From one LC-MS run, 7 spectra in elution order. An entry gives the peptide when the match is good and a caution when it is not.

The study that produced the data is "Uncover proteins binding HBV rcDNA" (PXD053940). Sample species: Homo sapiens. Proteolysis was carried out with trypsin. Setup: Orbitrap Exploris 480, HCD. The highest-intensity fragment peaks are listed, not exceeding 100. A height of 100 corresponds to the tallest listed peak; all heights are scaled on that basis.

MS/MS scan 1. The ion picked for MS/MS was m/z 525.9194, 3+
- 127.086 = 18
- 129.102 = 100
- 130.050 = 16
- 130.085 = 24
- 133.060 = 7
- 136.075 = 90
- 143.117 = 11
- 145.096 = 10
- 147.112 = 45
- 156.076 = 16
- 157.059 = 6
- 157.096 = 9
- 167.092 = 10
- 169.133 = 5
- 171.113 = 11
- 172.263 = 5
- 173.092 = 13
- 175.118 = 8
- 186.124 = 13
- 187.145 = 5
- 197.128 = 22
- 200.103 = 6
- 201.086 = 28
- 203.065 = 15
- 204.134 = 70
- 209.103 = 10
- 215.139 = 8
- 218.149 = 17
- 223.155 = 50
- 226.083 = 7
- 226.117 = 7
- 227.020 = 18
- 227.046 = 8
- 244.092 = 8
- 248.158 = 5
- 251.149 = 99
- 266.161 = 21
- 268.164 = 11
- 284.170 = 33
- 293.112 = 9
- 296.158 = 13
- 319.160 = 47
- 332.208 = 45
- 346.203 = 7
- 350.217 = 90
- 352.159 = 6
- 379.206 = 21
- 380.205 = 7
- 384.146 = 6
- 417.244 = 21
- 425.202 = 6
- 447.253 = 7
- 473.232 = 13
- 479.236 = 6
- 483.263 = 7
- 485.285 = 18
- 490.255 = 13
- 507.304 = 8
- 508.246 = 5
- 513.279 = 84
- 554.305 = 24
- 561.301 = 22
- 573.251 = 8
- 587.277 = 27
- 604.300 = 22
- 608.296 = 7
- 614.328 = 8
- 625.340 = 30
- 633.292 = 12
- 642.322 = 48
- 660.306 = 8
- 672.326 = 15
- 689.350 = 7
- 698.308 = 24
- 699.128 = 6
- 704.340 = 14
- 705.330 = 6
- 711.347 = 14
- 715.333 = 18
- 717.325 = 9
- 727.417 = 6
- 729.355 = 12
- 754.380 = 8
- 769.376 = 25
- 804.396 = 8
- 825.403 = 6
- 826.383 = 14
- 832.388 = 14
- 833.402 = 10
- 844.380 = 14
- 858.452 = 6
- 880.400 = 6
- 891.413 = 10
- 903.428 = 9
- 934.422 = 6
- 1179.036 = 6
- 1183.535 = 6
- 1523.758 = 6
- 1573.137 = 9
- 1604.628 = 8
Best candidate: HLVYESDQNK(+43.01)DGK
Certainty: probable
Modifications: carbamylation on K10; Elemental formula: C66H102N20O25; Precursor mass error: +2.5 ppm; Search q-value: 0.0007
Marked peaks: y1-18 129.10 | y1-17 130.09 | imm(Y) 136.08 | y1 147.11 | y2-18 186.12 | int. SD 203.07 | y2 204.13 | a2 223.16 | int. DQ 244.09 | b2 251.15 | int. YE 293.11 | y3 319.16 | b3-18 332.21 | b3 350.22 | y4-17 473.23 | a4 485.29 | y4 490.26 | b4 513.28 | y5-17 587.28 | y5 604.30 | a5 614.33 | b5 642.32 | b6-18 711.35 | b6 729.36 | b7 844.38 | y8 934.42

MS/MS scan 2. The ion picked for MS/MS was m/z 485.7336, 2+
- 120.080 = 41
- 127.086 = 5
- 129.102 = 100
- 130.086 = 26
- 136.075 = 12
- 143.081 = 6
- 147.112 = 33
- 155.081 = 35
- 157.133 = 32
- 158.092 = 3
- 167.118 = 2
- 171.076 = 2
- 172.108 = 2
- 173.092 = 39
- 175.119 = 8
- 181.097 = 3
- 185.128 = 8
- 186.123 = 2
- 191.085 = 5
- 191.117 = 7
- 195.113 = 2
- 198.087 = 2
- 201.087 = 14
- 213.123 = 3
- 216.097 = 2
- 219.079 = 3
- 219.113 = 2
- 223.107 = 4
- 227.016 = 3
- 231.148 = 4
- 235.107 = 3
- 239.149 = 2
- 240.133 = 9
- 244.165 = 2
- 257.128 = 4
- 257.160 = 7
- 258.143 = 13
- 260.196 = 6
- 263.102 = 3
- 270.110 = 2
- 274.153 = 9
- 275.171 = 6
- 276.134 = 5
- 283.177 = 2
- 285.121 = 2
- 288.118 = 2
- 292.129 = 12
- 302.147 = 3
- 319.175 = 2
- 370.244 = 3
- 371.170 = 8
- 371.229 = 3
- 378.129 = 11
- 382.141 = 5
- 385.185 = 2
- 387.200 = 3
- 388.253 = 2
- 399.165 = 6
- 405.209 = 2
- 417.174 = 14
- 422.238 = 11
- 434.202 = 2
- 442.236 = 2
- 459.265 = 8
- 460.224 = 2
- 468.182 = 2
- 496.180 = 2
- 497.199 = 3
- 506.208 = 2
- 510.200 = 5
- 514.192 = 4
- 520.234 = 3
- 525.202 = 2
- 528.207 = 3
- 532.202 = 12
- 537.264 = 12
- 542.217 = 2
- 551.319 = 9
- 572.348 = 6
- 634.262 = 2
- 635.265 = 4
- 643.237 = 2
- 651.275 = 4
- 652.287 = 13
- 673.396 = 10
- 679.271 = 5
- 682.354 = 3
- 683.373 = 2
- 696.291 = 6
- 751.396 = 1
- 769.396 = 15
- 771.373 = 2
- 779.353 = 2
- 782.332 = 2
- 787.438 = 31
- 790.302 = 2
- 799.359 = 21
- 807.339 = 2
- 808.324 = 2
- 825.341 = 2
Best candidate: (+43.01)-KFDDFQK
Certainty: probable
Modifications: carbamylation on the N-terminus; Elemental formula: C44H63N11O14; Precursor mass error: -3.0 ppm; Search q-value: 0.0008
Marked peaks: imm(F) 120.08 | y1-18 129.10 | y1-17 130.09 | y1 147.11 | b1 172.11 | y2-18 257.16 | y2-17 258.14 | y2 275.17 | b2-17 302.15 | b2 319.18 | int. FDD 378.13 | y3-17 405.21 | b3-17 417.17 | y3 422.24 | b3 434.20 | y4-17 520.23 | b4-17 532.20 | y4 537.26 | y5-17 635.27 | y5 652.29 | b5-17 679.27 | b5 696.29 | y6-17 782.33 | y6 799.36

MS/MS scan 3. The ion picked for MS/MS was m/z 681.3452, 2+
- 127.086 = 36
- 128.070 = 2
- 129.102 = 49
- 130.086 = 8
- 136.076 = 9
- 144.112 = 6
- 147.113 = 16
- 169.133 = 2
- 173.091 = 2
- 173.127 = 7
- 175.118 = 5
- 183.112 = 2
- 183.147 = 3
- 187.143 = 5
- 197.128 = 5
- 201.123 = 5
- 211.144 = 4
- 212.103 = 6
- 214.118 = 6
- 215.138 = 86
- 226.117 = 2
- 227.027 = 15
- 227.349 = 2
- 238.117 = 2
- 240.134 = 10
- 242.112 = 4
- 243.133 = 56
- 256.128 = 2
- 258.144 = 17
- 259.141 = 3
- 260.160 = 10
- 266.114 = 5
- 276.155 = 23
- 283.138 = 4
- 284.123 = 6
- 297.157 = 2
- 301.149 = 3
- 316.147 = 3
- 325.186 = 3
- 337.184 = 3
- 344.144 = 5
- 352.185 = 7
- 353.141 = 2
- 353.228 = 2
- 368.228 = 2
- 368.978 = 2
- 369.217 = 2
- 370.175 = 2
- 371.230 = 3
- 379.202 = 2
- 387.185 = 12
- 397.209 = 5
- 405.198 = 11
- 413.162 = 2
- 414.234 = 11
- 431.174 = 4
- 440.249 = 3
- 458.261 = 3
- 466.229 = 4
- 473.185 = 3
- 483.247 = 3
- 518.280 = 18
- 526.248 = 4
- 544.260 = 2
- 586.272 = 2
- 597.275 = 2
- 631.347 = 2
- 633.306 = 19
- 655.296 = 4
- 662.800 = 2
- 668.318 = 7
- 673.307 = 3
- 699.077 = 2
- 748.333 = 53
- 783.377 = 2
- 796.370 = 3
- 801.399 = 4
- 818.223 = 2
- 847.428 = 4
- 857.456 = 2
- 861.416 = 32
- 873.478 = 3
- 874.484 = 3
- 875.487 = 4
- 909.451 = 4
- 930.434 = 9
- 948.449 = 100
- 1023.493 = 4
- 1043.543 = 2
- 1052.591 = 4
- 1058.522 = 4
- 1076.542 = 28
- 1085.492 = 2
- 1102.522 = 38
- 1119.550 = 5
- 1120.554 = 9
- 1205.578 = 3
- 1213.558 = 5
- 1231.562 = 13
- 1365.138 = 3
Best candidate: LEK(+43.01)SIDDLEEK
Certainty: probable
Modifications: carbamylation on K3; Elemental formula: C57H96N14O24; Precursor mass error: +2.7 ppm
Marked peaks: y1-18 129.10 | y1-17 130.09 | y1 147.11 | int. SI-28 173.13 | int. SI-18 183.11 | int. SI 201.12 | a2 215.14 | b2 243.13 | y2-18 258.14 | int. K(+43.01)S 259.14 | y2 276.16 | int. EK(+43.01)-18 283.14 | int. EK(+43.01) 301.15 | int. SID 316.15 | int. IDD 344.14 | y3-18 387.19 | b3-17 397.21 | y3 405.20 | b3 414.23 | int. SIDD 431.17 | int. DDLE 473.19 | y4 518.28 | y5 633.31 | y6 748.33 | y7 861.42 | y8-18 930.43 | y8 948.45 | y9-17 1102.52 | y9 1119.55 | y10-17 1231.56

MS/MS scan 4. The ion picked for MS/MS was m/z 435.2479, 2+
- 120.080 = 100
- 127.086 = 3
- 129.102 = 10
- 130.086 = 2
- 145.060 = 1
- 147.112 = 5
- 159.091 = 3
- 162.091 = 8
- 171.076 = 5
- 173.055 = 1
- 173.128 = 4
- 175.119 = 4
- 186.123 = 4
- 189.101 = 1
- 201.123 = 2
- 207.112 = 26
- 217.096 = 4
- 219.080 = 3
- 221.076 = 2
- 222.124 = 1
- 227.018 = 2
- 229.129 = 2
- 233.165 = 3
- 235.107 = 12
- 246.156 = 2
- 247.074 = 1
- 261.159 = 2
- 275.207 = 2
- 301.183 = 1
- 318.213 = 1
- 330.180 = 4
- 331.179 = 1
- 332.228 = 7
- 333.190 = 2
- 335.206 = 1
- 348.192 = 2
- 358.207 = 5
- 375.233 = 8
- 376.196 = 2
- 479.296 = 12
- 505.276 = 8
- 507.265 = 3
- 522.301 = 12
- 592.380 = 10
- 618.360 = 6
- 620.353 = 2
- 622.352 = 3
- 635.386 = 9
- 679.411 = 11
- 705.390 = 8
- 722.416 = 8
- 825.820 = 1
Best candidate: FSLFGK(+43.01)K
Certainty: probable
Modifications: carbamylation on K6; Elemental formula: C42H64N10O10; Precursor mass error: +0.6 ppm; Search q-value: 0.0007
Marked peaks: imm(F) 120.08 | y1-18 129.10 | y1-17 130.09 | y1 147.11 | int. SL-28 173.13 | int. SL 201.12 | a2 207.11 | b2-18 217.10 | int. GK(+43.01) 229.13 | int. LF-28 233.17 | b2 235.11 | int. LF 261.16 | y2-17 301.18 | y2 318.21 | b3-18 330.18 | b3 348.19 | y3-17 358.21 | y3 375.23 | int. FGK(+43.01) 376.20 | y4-17 505.28 | y4 522.30 | y5-17 618.36 | y5 635.39 | y6-17 705.39 | y6 722.42

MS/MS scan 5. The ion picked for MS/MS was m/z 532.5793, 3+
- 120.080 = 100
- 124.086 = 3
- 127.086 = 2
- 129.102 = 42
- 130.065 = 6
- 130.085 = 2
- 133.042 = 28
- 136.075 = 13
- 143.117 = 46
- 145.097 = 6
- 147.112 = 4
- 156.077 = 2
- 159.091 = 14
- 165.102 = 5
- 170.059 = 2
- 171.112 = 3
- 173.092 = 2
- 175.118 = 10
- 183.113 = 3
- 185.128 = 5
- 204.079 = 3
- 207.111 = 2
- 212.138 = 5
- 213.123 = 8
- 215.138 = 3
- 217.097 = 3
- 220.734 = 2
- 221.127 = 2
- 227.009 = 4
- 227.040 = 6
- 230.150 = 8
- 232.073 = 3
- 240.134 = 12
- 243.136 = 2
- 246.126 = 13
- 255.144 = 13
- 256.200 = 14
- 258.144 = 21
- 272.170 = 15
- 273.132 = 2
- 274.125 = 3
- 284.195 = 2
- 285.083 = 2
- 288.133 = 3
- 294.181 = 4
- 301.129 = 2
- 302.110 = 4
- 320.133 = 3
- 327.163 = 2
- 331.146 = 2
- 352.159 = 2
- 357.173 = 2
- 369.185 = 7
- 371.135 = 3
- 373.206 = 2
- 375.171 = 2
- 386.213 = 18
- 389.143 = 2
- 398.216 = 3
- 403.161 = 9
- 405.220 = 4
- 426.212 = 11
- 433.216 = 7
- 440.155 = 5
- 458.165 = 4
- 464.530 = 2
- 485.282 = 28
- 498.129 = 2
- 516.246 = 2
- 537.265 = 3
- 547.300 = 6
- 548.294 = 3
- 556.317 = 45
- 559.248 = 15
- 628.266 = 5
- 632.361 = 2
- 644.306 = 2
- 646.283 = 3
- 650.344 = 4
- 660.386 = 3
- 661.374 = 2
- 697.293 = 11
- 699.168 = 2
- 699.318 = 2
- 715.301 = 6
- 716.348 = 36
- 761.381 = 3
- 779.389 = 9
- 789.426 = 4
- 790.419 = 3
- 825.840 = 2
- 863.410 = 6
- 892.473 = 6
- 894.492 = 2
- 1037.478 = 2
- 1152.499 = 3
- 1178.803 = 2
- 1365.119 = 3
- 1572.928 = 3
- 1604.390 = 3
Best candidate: (+57.02)-VTWDSSFC(+57.02)AVNPR
Certainty: likely
Marked peaks: imm(F) 120.08 | a1 129.10 | imm(C(cam)) 133.04 | int. AV-28 143.12 | imm(W) 159.09 | int. AV 171.11 | y1 175.12 | int. C(+57.02)A-28 204.08 | a2 230.15 | int. C(+57.02)A 232.07 | b2-18 240.13 | y2-17 255.14 | b2 258.14 | y2 272.17 | int. TW 288.13 | int. WD 302.11 | y3-17 369.19 | int. WDS-18 371.14 | y3 386.21 | int. WDS 389.14 | int. TWD 403.16 | b3-18 426.21 | y4 485.28 | y5 556.32 | b4 559.25 | b5-18 628.27 | b5 646.28 | y6-17 699.32 | b6-18 715.30 | y6 716.35 | y7 863.41 | y9 1037.48 | y10 1152.50

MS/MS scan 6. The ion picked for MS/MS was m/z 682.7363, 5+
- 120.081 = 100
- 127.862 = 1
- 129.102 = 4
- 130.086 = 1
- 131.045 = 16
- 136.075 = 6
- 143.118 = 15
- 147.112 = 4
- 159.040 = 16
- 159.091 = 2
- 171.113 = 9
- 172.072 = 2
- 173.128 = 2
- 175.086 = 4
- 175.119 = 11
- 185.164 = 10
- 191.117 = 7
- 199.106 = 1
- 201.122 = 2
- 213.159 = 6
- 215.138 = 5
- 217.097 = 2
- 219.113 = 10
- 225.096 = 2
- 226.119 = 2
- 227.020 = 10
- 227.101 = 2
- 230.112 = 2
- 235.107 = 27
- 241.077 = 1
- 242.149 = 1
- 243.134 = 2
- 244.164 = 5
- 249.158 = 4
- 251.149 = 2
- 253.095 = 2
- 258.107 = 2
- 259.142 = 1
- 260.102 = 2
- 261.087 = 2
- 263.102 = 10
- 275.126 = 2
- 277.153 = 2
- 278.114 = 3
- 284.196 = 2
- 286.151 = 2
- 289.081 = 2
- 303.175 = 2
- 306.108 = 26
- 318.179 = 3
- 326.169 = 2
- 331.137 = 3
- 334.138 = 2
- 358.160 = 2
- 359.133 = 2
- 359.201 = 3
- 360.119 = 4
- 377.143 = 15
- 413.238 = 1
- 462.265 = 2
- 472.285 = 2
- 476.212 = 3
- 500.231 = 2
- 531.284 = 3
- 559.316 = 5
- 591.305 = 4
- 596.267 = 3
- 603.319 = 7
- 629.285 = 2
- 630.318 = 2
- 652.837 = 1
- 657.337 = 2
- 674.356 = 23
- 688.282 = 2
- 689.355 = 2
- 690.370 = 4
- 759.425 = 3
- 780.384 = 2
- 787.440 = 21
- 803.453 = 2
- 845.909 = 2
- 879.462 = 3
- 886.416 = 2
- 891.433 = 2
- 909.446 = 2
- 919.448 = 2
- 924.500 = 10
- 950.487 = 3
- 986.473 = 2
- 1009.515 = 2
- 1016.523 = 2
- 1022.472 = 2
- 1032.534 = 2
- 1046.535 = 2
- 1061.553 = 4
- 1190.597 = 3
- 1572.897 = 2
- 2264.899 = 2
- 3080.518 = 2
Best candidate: (+43.01)-DFAVLEDHTLAHSLQEQEIEHHLASNVQR
Certainty: probable
Modifications: carbamylation on the N-terminus; Elemental formula: C146H225N45O50; Precursor mass error: +0.1 ppm; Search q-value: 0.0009
Marked peaks: imm(F) 120.08 | a1 131.05 | int. AV-28 143.12 | b1 159.04 | int. AV 171.11 | int. SL-28 173.13 | y1 175.12 | int. VL-28 185.16 | int. FA-28 191.12 | int. SL 201.12 | int. VL 213.16 | int. TL 215.14 | int. FA 219.11 | int. HS 225.10 | int. QE-28 230.11 | int. LQ 242.15 | int. LE 243.13 | int. HL 251.15 | int. DH 253.10 | int. QE 258.11 | int. HH 275.13 | a2 278.11 | int. AVL 284.20 | y2-17 286.15 | y2 303.18 | b2 306.11 | int. FAV 318.18 | int. LED 358.16 | b3-18 359.13 | b3 377.14 | int. AVLE 413.24 | b4 476.21 | int. EQEI 500.23 | y9^2+ 531.28 | y5 603.32 | y6-17 657.34 | y6 674.36 | y7 787.44 | y15^2+ 909.45 | y8 924.50 | y9 1061.55 | y10 1190.60

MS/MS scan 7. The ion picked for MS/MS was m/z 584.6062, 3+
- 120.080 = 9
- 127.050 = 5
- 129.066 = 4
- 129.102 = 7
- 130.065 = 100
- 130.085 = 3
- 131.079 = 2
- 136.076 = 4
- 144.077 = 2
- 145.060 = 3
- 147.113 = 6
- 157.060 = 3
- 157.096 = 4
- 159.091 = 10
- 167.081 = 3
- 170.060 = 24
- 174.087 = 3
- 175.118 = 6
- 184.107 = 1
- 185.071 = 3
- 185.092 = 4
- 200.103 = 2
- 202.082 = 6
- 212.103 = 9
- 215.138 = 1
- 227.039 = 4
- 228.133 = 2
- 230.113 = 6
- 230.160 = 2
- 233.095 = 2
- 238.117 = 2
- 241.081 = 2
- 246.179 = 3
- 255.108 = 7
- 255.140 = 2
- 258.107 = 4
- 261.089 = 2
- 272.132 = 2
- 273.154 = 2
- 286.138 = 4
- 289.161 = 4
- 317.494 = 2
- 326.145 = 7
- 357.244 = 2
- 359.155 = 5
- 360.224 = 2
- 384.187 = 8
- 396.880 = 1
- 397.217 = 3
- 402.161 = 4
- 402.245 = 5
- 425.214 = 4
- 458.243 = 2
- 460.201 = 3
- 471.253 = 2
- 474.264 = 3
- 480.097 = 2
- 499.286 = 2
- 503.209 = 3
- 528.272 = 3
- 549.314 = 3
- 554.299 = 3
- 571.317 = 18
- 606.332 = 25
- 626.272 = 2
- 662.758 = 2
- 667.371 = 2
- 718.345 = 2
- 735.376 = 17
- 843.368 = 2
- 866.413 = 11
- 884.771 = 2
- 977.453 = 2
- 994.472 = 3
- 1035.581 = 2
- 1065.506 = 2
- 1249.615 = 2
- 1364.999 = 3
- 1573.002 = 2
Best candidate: (+43.01)-TQETPSAQMEGFLNR
Certainty: likely
Marked peaks: imm(F) 120.08 | b1 145.06 | y1 175.12 | b2-18 255.11 | y2-17 272.13 | int. TPS 286.14 | y2 289.16 | int. QET 359.16 | int. PSAQ 384.19 | b3 402.16 | y3 402.25 | b4 503.21 | y4 549.31 | y5 606.33 | y6-17 718.35 | y6 735.38 | y7 866.41 | y8-17 977.45 | y8 994.47 | y9 1065.51